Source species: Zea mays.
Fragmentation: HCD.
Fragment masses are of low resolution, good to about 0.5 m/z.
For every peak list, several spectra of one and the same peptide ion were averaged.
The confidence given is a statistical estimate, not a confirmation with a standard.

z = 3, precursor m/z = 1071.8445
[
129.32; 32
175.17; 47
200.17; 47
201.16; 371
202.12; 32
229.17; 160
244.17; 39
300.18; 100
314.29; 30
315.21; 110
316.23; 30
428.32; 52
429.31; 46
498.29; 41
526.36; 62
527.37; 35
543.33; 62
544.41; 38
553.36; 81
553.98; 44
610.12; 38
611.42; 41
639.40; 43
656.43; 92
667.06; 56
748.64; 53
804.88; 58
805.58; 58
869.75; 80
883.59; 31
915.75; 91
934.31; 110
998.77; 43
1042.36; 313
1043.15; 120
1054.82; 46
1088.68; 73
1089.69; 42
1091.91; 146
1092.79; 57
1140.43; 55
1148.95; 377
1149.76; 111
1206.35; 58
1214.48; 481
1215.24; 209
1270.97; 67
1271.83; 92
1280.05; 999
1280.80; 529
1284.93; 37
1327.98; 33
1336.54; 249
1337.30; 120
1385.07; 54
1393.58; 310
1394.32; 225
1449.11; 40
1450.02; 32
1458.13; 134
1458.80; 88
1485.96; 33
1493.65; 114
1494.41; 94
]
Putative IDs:
1. DIAENIMMNVSEEELYNLPTAEYVNRR	near certain, 99%
Calculated mass: 3212.5118 Da | Backbone bonds with an ion: 16 of 26 | Order not shown by the fragments: D1-I2, S11-E12, N17-L18, P19-R26
Ion assignments: 175.17 (y_1) | 201.16 (a_2) | 229.17 (b_2) | 300.18 (b_3) | 314.29 (y_2-NH3) | 428.32 (y_3-NH3) | 543.33 (b_5) | 553.36 (y_9++) | 639.40 (b_6-NH3) | 656.43 (b_6) | 667.06 (y_11++) | 748.64 (y_12++) | 804.88 (y_13++) | 869.75 (y_14++) | 934.31 (y_15++) | 1042.36 (y_17++) | 1088.68 (y_9-NH3) | 1089.69 (y_9-NH3 M+1) | 1091.91 (y_18++) | 1148.95 (y_19++) | 1214.48 (y_20++) | 1280.05 (y_21++) | 1336.54 (y_22++) | 1393.58 (y_23++) | 1458.13 (y_24++) | 1458.80 (b_13-H2O) | 1493.65 (y_25++)